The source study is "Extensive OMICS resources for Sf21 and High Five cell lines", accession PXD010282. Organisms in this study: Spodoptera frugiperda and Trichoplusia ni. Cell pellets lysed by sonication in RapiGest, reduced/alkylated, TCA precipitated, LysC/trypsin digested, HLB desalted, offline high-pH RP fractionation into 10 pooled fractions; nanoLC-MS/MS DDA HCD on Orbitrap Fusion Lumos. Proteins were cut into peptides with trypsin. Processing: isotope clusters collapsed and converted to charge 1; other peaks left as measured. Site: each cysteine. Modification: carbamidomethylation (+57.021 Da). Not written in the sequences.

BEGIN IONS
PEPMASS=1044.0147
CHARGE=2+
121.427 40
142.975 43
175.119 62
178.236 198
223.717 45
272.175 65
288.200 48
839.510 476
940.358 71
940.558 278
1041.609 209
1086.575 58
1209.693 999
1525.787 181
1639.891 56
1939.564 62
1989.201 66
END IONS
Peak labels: 175.12 [y1+]; 288.20 [y2+]; 839.51 [y7+]; 940.56 [y8+]; 1041.61 [y9+]; 1209.69 [y11+]; 1525.79 [y14+]; 272.18 [a2+]
Possible sequences:
* IWDM(ox)SDNPATTPNQLVLR, 90%
Chemical formula: C90H143N25O30S
Calculated mass: 2086.0153 Da
Mass error: -0.2 ppm
Share of listed intensity explained: 78%
Observed mass: 2086.015 Da